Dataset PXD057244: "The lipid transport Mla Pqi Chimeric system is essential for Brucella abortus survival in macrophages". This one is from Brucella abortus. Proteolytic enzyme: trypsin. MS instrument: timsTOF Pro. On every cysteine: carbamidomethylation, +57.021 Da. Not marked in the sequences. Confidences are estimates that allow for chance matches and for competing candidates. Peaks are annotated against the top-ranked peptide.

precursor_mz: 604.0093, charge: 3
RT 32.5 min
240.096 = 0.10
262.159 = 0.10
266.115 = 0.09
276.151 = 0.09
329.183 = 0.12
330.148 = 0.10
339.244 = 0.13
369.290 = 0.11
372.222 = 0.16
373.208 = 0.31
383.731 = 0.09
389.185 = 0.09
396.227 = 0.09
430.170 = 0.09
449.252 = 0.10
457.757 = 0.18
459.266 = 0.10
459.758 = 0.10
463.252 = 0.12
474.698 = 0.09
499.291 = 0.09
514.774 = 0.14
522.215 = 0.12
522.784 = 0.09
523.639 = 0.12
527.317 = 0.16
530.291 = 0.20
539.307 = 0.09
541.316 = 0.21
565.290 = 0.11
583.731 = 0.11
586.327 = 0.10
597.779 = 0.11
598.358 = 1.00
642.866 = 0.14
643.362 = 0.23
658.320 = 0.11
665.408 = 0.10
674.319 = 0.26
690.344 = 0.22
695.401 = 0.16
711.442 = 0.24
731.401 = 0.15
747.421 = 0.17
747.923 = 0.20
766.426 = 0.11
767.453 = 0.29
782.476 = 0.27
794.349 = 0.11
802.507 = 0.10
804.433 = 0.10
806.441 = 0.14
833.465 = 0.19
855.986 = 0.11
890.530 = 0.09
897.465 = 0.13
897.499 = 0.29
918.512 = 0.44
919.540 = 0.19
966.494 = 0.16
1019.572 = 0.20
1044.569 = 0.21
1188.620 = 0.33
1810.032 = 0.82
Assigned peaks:
276.151,y_2 +EK
373.208,y_3 +P
598.358,y_5 +PK
711.442,y_6 +L
782.476,y_7 +A
897.499,y_8 +D
449.252,y_8^2
1044.569,y_9 +F
522.784,y_9^2
747.421,y_14^2
541.316,y_15^3 +K
527.317,b_5
695.401,b_7 +PA
383.731,b_8^2 +A
514.774,b_10^2 +FD
396.227,b_4-H2O
747.923,y_14^2 isotope
Sequence: TSKPLPAAFDALPKPEK (prob. 0.99)
Modified residues: none | Theoretical neutral mass: 1809.0036 Da | Intensity explained: 34% | Bond coverage: 11 of 16 | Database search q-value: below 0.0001 | From protein: Thiamine-binding periplasmic protein (thiB, Q57BC4) | Position in protein: 292-308 | Species: Brucella abortus | Residues whose order the peaks leave open: T1-S2, P4-L5, P6-A7, P13-K14, E16-K17